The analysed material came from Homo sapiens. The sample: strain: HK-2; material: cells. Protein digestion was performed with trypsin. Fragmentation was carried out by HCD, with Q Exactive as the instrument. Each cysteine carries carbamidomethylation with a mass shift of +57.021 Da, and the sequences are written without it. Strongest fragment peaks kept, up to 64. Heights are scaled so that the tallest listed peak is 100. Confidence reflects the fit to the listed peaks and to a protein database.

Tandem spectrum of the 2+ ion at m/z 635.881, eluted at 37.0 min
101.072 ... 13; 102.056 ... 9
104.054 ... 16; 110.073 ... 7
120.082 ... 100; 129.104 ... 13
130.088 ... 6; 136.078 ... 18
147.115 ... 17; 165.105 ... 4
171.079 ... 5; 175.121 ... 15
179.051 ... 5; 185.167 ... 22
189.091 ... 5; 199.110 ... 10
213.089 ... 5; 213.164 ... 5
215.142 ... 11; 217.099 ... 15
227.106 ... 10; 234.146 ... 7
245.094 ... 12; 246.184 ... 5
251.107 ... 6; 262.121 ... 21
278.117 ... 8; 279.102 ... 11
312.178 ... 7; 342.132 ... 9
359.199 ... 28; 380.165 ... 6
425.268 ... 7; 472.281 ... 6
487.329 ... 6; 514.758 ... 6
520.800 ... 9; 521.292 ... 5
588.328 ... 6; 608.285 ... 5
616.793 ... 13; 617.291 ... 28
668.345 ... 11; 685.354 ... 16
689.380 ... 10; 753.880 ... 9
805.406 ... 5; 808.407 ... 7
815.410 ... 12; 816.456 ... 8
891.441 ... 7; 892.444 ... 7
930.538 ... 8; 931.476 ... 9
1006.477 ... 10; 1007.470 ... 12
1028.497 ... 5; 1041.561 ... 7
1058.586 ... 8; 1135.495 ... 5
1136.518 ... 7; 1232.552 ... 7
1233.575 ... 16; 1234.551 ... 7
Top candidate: LVQNDTLLQVK
ID confidence: good
Competing matches: n/a
PTMs: none | Elemental formula: C56H99N15O18 | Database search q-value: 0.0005 | Source protein: Histone H1.10 (H1-10, Q92522) | Measured neutral mass: 1269.747 Da | Peptide ends: one end was not made by the enzyme | Residues the ladder does not order: L1-V2, N4-L7, L8-Q9
Assigned peaks:
147.115,y1
246.184,y2
487.329,y4
930.538,y8
213.164,b2
129.104,y1-H2O
130.088,y1-NH3
1041.561,y9-NH3
520.800,y9-H2O^2
521.292,y9-NH3^2
185.167,a2
101.072,imm(Q)